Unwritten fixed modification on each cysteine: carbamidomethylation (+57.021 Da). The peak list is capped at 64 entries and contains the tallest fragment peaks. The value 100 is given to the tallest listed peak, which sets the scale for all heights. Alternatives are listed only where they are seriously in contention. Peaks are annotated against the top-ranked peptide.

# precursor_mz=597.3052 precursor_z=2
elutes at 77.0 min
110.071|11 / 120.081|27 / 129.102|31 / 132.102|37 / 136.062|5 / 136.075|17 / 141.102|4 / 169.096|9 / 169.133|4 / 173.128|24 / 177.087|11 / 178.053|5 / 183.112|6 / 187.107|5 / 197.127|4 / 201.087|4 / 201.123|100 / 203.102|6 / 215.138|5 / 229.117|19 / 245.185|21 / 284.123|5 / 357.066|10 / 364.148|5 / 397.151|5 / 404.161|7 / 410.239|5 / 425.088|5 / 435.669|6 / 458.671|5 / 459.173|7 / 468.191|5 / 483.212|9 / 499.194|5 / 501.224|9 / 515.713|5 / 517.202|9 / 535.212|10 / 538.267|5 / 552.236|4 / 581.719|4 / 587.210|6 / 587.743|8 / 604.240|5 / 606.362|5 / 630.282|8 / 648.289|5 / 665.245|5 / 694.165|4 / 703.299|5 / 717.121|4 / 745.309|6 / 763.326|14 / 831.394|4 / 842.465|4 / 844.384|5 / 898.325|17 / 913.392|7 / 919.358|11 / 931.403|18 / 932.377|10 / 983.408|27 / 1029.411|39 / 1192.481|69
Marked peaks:
mz,ion
132.102,y1
245.185,y2
229.117,b2
501.224,b6
648.289,b7
763.326,b8
483.212,b6-H2O
630.282,b7-H2O
745.309,b8-H2O
844.384,b9-H2O
931.403,b10-H2O
201.123,a2
364.148,internal TFD
120.081,Imm-F
Top candidate: DLGGGTFDVSLL
Certainty: 70%
Runners-up: DLGGGTFDVSIL 30%
The sequence fits with Ile and with Leu.
Precursor neutral mass: 1192.596 Da

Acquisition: In terms of species, the sample is from Mus musculus. The study asks whether raised plasma GLP-1 and PYY after bariatric surgery come from changes in gut hormone production. Peptides were profiled in stomach, intestinal regions and pancreas of mice after vertical sleeve gastrectomy or sham surgery. Tissue homogenised in 6M guanidine HCl, proteins precipitated with 80% acetonitrile, HLB micro-elution SPE, reduction and alkylation; nano and normal flow LC-MS/MS on Ultimate 3000 with Q Exactive Plus, data-dependent acquisition, intact peptide search. Sample details: extract: 80% acetonitrile supernatant, HLB solid phase extraction, reduced and alkylated peptides. Undigested sample; no protease applied.